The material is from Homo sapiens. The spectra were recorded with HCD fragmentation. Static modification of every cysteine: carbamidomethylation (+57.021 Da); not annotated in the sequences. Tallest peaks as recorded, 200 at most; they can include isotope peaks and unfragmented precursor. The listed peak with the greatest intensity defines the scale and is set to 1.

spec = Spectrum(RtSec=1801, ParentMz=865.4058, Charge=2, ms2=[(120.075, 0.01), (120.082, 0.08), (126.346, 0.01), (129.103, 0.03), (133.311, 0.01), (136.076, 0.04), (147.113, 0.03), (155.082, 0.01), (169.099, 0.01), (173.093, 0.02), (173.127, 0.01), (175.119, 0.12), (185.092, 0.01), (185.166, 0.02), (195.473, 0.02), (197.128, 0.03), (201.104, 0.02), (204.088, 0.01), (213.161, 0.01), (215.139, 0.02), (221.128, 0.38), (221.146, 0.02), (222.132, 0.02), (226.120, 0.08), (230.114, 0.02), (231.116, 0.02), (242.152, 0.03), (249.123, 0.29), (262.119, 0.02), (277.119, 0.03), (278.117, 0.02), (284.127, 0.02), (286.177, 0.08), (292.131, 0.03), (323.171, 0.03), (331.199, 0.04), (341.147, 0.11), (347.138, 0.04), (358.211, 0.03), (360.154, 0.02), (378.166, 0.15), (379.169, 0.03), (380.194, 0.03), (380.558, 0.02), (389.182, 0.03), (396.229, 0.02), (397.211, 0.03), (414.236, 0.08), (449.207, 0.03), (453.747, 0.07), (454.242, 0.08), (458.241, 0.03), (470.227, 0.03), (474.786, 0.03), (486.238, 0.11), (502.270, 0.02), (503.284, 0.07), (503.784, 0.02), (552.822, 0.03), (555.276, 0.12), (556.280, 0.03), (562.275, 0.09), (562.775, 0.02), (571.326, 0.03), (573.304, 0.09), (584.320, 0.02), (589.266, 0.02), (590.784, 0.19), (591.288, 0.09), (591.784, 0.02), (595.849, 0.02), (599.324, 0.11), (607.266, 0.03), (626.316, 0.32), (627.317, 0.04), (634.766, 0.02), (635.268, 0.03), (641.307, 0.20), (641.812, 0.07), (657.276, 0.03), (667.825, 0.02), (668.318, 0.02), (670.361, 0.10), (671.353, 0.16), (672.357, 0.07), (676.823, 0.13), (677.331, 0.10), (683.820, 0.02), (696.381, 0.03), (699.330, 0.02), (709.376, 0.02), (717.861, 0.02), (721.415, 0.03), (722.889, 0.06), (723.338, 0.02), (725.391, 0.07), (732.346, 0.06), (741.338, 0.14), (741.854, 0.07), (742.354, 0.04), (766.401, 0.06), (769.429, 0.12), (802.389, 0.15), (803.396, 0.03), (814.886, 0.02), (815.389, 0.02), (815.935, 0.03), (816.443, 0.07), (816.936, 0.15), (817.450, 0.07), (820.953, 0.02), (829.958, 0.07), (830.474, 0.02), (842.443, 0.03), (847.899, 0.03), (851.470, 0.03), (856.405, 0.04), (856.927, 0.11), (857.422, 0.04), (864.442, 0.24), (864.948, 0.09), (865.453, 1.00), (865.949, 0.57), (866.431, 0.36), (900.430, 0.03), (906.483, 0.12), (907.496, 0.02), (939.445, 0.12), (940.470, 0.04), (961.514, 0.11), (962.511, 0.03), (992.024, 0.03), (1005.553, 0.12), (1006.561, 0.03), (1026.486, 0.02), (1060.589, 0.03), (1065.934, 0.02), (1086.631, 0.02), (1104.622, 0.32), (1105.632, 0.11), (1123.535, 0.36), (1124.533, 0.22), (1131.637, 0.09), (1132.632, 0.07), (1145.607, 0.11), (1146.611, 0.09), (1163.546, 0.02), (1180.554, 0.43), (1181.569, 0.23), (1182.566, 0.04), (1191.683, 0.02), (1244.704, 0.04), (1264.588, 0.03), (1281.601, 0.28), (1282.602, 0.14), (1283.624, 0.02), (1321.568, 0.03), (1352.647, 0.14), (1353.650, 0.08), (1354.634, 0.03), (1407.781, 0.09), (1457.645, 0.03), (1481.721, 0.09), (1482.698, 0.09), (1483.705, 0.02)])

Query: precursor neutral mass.
Computed: 1728.797 Da. Method: (m/z − 1.00728) × 2.

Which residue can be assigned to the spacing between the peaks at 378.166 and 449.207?
The step is 71.041; alanine (A) has residue mass 71.037 and matches it.

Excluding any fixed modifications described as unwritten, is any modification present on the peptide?
No, none.

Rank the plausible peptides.
TFEATGPSHMSFYVR
Estimated confidence: 99%

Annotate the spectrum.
{"120.082": "immonium F", "136.076": "immonium Y", "155.082": "GP internal", "173.093": "AT internal", "175.119": "y1", "185.092": "PS internal", "221.128": "a2", "222.132": "a2 13C", "230.114": "ATG internal", "249.123": "b2", "277.119": "FE internal", "360.154": "b3-H2O", "378.166": "b3", "379.169": "b3 13C", "449.207": "b4", "470.227": "y7++", "562.275": "y9++", "562.775": "y9++ 13C", "584.320": "y4", "589.266": "b6-H2O", "590.784": "y10++", "591.288": "y10++ 13C", "607.266": "b6", "641.307": "y11++", "641.812": "y11++ 13C", "667.825": "y12-H2O++", "671.353": "y5", "672.357": "y5 13C", "676.823": "y12++", "732.346": "y13-H2O++", "741.338": "y13++", "802.389": "y6", "803.396": "y6 13C", "814.886": "y14++", "815.389": "y14++ 13C", "856.405": "prec-H2O++", "939.445": "y7", "1026.486": "y8", "1123.535": "y9", "1124.533": "y9 13C", "1163.546": "y10-NH3", "1180.554": "y10", "1264.588": "y11-NH3", "1281.601": "y11", "1282.602": "y11 13C", "1352.647": "y12", "1353.650": "y12 13C"}

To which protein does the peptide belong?
Endoplasmic reticulum metallopeptidase 1 (ERMP1, Q7Z2K6), residues 791 to 805.

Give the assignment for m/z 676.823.
mz=676.823; ion=y12++; description=the last 12 residues (ATGPSHMSFYVR), charge 2+

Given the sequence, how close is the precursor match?
The expected m/z is 865.4038, making the error +2.3 ppm.